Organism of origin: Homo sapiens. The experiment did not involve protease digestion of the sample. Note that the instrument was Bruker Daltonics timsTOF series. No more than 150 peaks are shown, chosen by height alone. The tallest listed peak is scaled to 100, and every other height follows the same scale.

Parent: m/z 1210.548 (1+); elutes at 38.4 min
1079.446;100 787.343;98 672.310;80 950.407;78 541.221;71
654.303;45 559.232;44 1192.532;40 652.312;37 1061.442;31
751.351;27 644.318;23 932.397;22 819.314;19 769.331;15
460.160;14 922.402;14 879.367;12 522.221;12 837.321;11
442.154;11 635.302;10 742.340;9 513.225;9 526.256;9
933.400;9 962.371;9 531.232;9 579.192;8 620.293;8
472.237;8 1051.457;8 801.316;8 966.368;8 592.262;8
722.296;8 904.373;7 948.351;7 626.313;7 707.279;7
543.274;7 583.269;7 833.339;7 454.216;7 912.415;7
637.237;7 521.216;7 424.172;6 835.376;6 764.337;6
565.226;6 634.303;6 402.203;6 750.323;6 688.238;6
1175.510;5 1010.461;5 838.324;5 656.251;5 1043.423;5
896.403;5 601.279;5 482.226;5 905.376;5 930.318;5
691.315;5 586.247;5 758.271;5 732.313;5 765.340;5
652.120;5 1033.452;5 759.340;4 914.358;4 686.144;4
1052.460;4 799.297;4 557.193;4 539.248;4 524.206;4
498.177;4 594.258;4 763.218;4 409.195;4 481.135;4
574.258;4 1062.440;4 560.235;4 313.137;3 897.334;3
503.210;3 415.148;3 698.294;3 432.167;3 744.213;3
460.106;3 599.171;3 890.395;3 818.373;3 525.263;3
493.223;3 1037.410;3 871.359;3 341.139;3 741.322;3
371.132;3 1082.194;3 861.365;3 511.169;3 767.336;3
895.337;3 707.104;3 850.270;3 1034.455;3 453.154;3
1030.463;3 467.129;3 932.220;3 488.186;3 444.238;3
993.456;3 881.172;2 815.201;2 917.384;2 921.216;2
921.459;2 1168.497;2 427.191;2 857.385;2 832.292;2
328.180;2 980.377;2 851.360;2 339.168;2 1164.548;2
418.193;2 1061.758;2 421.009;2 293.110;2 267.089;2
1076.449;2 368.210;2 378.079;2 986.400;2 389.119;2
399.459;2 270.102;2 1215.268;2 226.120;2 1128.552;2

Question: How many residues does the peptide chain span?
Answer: 11 residues long.

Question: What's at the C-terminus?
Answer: Leucine or isoleucine (L/I).

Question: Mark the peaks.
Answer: 652.312 y5, 1010.461 y9, 460.160 b5, 559.232 b6, 672.310 b7, 787.343 b8, 950.407 b9, 1079.446 b10, 521.216 y4-18, 634.303 y5-18, 442.154 b5-18, 541.221 b6-18, 654.303 b7-18, 769.331 b8-18, 932.397 b9-18, 1061.442 b10-18, 432.167 a5, 531.232 a6, 644.318 a7, 759.340 a8, 922.402 a9, 1051.457 a10, 1192.532 parent-18, 293.110 YE internal, 328.180 VID internal, 560.235 b6 M+1, 933.400 b9-18 M+1, 1052.460 a10 M+1, 1062.440 b10-18 M+1

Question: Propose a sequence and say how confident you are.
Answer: AEDGSVIDYEL
Match confidence: confident, 99%

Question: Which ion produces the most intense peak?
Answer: mz=1079.446; ion=b10; description=the first 10 residues (AEDGSVIDYE), charge 1+